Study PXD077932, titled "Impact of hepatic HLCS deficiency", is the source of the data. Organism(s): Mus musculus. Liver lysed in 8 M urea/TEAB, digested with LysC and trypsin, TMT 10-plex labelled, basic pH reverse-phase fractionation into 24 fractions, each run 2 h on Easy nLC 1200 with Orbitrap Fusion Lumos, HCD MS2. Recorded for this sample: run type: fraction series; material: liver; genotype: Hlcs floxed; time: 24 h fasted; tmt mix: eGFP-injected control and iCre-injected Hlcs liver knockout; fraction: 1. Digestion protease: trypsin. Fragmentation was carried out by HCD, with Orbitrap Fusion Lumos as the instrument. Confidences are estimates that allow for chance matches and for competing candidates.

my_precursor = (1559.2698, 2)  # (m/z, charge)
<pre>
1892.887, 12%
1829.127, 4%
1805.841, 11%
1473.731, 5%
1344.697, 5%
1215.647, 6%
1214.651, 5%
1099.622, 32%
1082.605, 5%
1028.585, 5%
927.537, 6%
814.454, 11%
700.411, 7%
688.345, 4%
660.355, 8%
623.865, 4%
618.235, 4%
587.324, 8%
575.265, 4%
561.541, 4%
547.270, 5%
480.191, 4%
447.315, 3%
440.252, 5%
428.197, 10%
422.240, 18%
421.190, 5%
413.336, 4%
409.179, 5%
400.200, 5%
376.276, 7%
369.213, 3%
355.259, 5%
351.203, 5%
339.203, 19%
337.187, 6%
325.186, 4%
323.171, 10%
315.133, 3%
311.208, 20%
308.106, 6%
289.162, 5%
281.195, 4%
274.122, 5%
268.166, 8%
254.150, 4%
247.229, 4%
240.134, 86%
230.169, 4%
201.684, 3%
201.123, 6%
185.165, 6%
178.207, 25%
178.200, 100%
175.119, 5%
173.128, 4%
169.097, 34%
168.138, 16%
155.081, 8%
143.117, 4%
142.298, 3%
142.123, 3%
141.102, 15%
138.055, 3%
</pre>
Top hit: TVPAAVPGIC[Carbamidomethyl]FLSGGMSEEDATLNLNAINR [highly likely]
Calculated mass: 3116.5271 Da; Precursor error: -0.6 ppm; Bonds covered: 12 of 29; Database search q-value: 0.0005; Species: Mus musculus; Measured neutral mass: 3116.525 Da; Residues the ladder does not order: T1-V2, P3-A4, V6-E19, N26-I28
Fragment annotation: a2 at 173.128, y1 at 175.119, b2 at 201.123, internal-PAA at 240.134, internal-VPG at 254.150, internal-VPA at 268.166, y2 at 289.162, internal-AVPG at 325.186, internal-VPAA at 339.203, b4-H2O at 351.203, b4 at 369.213, internal-IC[Carbamidomethyl]F at 421.190, b5-H2O at 422.240, internal-PGIC[Carbamidomethyl] at 428.197, b5 at 440.252, internal-PGIC[Carbamidomethyl]F at 575.265, y5 at 587.324, internal-PGIC[Carbamidomethyl]FL at 688.345, y6 at 700.411, y7 at 814.454, y8 at 927.537, y9 at 1028.585, y10-NH3 at 1082.605, y10 at 1099.622, y11 at 1214.651, y11 13C at 1215.647